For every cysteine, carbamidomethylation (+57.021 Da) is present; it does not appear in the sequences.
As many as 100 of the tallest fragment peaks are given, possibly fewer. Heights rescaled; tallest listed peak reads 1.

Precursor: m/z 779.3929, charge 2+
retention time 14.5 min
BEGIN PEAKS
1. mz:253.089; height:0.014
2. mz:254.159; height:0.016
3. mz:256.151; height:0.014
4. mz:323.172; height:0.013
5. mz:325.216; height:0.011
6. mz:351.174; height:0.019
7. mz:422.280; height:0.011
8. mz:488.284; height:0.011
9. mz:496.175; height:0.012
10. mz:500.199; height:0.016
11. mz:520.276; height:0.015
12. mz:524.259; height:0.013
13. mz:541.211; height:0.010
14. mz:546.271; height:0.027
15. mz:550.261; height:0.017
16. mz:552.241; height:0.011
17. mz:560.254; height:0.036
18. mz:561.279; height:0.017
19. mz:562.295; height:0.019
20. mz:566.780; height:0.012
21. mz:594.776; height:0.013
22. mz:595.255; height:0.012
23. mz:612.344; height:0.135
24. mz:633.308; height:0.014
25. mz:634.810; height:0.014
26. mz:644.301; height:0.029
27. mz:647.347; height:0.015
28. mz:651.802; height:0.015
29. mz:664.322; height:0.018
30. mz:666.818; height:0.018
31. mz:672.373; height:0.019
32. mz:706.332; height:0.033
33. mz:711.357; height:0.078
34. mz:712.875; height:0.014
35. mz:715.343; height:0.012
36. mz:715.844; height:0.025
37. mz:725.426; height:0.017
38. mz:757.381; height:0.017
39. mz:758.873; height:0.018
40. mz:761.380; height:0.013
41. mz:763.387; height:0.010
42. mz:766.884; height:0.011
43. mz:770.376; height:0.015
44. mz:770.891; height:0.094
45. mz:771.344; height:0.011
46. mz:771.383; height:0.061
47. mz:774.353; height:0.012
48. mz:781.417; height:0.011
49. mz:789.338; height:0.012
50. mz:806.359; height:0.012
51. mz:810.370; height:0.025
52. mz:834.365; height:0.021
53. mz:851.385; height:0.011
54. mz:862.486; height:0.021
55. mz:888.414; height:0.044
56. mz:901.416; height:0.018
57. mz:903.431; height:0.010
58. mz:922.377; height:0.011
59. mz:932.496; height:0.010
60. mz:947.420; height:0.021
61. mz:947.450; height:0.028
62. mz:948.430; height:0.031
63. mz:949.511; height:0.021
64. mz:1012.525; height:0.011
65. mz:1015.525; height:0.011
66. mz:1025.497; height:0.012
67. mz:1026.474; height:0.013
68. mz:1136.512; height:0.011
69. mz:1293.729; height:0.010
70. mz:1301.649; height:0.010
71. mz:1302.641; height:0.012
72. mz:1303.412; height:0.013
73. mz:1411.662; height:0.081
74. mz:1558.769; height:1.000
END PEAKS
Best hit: KQYLHVQDHDFK
Certainty: confident, 99%
Modifications: none; Calculated monoisotopic mass: 1556.7736 Da; Mass error: -1.5 ppm; Protein: Complement C3 (LOC106569365, A0A1S3LZ12); Observed mass: 1556.771 Da; Stretches of unproven order: Y3-L4, Q7-D8, H9-F11
Peak annotations:
546.271 y4
561.279 y9-NH3^2
566.780 b9-NH3^2
706.332 b11^2
715.343 y11^2
770.376 prec-H2O^2
770.891 prec-NH3^2
771.344 y6-H2O
789.338 y6
888.414 y7
1012.525 b8
1025.497 y8
1301.649 y10
1302.641 y10 13C
1411.662 b11
Looks chimeric with: HGGEQTSHIPSGVPR (2+, m/z 779.89): y6 612.344, y7 725.426, y8 862.486, y9 949.511

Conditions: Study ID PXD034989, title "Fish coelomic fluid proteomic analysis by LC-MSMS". The protease used was trypsin. The mass spectrometer used for acquisition was timsTOF Pro.